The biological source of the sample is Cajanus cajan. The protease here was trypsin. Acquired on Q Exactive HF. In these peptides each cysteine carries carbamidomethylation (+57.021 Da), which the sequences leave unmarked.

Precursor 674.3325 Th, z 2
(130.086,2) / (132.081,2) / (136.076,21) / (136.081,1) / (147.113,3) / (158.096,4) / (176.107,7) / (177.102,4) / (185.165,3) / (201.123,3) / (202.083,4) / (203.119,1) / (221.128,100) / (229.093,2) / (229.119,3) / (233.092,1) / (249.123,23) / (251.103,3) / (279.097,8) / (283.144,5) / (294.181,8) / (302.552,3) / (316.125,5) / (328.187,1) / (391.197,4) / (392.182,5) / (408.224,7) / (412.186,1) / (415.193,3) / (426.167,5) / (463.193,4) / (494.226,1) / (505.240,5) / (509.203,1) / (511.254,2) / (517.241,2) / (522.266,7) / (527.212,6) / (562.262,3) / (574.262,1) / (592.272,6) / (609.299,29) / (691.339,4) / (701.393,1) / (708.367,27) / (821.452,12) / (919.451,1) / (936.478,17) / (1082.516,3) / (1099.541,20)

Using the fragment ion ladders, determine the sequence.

Precursor record: m/z 674.3325 | charge 2+ | neutral mass 1346.650 Da.

Beginning at water plus a proton (19.018), read the y ions from the C-terminus:
y1 147.113: +128.095 = K
y2 294.181: +147.068 = F
y3 408.224: +114.043 = N
y4 522.266: +114.042 = N
y5 609.299: +87.033 = S
y6 708.367: +99.068 = V
y7 821.452: +113.085 = L/I
y8 936.478: +115.026 = D
y9 1099.541: +163.063 = Y
Interval from the last y ion to the full peptide (MH+): 248.12 = maybe F + T; order not shown

The b series is read from the N-terminus and starts from a proton (1.007):
b2 249.123: +248.116 = maybe F + T; order not shown
b3 412.186: +163.063 = Y
b4 527.212: +115.026 = D

What the steps support is [gap 248.116]YDLVSNNFK; they leave the rest open. L = Leu or Ile.

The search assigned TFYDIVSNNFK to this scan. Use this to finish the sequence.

248.116 Da is TF, whose residues add up to 248.116.
The peptide's calculated mass is 1346.651 Da.

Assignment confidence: very strong, 99%
Fragment matches: 147.113 is y_1; 294.181 is y_2; 408.224 is y_3; 522.266 is y_4; 609.299 is y_5; 708.367 is y_6; 821.452 is y_7; 936.478 is y_8; 1099.541 is y_9; 249.123 is b_2; 412.186 is b_3; 527.212 is b_4; 130.086 is y_1-NH3; 391.197 is y_3-NH3; 505.240 is y_4-NH3; 592.272 is y_5-NH3; 691.339 is y_6-NH3; 919.451 is y_8-NH3; 1082.516 is y_9-NH3; 509.203 is b_4-H2O; 221.128 is a_2; 201.123 is internal DI-CO; 202.083 is internal SN; 229.093 is internal NN; 229.119 is internal DI; 251.103 is internal YD-CO; 279.097 is internal YD; 316.125 is internal SNN; 328.187 is internal DIV; 392.182 is internal YDI; 415.193 is internal VSNN; 426.167 is internal FYD; 463.193 is internal SNNF; 136.076 is Y immonium